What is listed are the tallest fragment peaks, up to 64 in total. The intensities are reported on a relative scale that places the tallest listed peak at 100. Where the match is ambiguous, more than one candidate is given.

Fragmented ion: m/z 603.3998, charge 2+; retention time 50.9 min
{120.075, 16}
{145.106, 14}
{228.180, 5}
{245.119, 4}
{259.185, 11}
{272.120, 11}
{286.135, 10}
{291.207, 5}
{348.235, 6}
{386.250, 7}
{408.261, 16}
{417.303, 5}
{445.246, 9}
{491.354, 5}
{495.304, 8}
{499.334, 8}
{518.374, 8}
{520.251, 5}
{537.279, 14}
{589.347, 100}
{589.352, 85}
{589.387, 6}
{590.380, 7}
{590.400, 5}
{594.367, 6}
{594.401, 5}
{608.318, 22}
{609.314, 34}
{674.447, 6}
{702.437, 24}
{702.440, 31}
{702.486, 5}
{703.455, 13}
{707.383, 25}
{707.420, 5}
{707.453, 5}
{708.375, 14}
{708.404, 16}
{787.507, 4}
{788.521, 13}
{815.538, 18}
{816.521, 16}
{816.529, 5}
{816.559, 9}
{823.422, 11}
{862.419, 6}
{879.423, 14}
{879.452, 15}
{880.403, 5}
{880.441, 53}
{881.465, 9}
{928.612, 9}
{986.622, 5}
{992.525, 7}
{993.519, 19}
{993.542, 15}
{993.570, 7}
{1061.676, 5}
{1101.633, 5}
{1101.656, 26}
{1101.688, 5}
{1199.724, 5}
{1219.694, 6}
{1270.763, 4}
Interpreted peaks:
| m/z | ion |
|---|---|
| 348.235 | y2 |
| 495.304 | y3 |
| 594.367 | y4 |
| 707.453 | y5 |
| 386.250 | b2 |
| 499.334 | b3 |
Top hit: [iTRAQ4plex]-LQLIVFGK[iTRAQ4plex]
Match probability: 90%
Alternative assignments: none
Modified residues: an iTRAQ 4-plex tag on the N-terminus and an iTRAQ 4-plex tag on K8; Elemental formula: C53[13C]6H100N12[15N]2O12; Calculated mass: 1204.7787 Da; Precursor mass error: +5.2 ppm; Intensity explained: 5%; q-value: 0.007
Probably mixed in: [iTRAQ4plex]-K[iTRAQ4plex]GDLLLGDVAFQSR [z=3] - y4 537.279, b3 589.352, b4 702.437, y6 707.383, y8 879.423, b9 1199.724, b10 1270.763

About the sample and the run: Taxon: Arabidopsis thaliana. The sample: material: root; fraction: SCX fraction 48. Proteolysis: trypsin. The instrument was TripleTOF 5600.